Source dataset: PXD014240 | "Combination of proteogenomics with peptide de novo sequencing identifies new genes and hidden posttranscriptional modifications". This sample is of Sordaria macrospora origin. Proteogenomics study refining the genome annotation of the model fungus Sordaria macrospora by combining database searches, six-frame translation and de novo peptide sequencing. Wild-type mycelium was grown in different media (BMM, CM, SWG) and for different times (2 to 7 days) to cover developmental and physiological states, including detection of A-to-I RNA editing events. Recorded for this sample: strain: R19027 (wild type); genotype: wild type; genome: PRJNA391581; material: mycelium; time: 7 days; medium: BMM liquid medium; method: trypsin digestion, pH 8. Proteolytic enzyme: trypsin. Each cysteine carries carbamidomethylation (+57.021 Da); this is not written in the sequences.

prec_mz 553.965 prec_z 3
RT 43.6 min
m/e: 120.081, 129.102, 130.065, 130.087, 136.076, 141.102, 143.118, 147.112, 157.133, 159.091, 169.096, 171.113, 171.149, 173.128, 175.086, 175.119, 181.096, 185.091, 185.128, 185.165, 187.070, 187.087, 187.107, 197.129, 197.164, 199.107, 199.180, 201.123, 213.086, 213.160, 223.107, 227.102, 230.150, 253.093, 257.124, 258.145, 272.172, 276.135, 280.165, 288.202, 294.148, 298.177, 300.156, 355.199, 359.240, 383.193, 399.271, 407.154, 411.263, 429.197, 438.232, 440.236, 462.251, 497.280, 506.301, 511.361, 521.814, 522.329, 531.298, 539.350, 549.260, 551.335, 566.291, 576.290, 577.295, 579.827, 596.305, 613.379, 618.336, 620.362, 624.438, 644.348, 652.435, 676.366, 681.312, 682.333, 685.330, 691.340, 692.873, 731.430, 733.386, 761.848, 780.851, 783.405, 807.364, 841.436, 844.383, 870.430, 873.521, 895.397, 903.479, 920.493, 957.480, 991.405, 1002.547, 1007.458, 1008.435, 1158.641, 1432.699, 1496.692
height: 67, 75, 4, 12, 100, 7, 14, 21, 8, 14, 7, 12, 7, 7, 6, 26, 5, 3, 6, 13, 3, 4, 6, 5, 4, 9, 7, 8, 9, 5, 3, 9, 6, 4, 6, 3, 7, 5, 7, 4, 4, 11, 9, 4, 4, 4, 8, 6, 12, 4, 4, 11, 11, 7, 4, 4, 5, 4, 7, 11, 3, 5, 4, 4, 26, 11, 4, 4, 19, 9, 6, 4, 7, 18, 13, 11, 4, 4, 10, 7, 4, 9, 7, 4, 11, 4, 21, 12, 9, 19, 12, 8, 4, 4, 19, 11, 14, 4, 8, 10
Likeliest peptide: AGFPEGVVNIVHGAHR, very strong
Mods: none | Calculated mass: 1658.8641 Da | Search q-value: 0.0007 | Taxon: Sordaria macrospora | Neutral mass: 1658.873 Da | Residues the ladder does not order: A1-F3, G6-V7, N9-I10, G13-H15
Fragment matches:
120.08 → immonium F
175.12 → y1
276.14 → b3
383.19 → internal PEGV
440.24 → y4
462.25 → y13+++
577.30 → y5
579.83 → y11++
596.31 → internal PEGVVN
644.35 → y12++
676.37 → y6
692.87 → y13++
903.48 → y8
1002.55 → y9
1158.64 → y11